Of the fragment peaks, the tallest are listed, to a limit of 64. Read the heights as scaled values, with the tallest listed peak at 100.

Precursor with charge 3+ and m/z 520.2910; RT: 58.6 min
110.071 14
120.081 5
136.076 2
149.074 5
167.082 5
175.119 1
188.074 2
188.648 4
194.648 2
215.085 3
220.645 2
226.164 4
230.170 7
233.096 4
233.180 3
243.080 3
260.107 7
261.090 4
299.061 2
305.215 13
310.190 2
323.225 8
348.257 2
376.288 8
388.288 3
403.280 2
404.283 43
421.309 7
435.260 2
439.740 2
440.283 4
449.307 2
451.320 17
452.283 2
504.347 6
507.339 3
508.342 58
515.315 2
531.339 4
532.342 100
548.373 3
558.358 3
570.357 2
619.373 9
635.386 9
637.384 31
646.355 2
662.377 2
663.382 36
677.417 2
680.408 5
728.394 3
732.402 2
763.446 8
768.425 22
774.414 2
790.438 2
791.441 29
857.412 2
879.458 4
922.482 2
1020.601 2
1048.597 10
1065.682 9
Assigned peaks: {"y1": 451.320, "y1 2+": 226.164, "y2": 508.342, "y3": 637.384, "y4": 768.425, "b1": 404.283, "b2": 532.342, "b3": 663.382, "b4": 791.441, "b5": 922.482, "y3-H2O": 619.373, "y3-H2O 2+": 310.190, "y5-NH3": 879.458, "y5-H2O 2+": 439.740, "b2-NH3": 515.315, "b3-NH3": 646.355, "b4-NH3": 774.414, "a1": 376.288, "a2": 504.347, "a3": 635.386, "a4": 763.446, "ME-CO internal": 233.096, "ME-H2O internal": 243.080, "QM internal": 260.107, "ME internal": 261.090, "cleaved tag": 305.215}
Suggested sequence: (tmtpro)-VQMQMEGK(tmtpro) [0.99]
Modifications: a TMTpro tag on the N-terminus and a TMTpro tag on K8; Formula: C54[13C]14H117N13[15N]4O19S2; Precursor error: +0.5 ppm; Share of listed intensity explained: 75%; Backbone bonds with an ion: 7 of 7; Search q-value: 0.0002; Protein's organism: Rattus norvegicus; Observed mass: 1557.851 Da; Order taken from the database: none

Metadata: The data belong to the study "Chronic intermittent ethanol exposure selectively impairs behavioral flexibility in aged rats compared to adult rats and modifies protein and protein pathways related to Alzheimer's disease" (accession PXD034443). The specimen is from Rattus norvegicus. Sample conditions: material: hippocampus; time: young adult (8 weeks old at start); tmt mix: ethanol gavage and water gavage rats; fraction: 6. Proteins were cut into peptides with trypsin. Acquisition instrument: Q Exactive HF.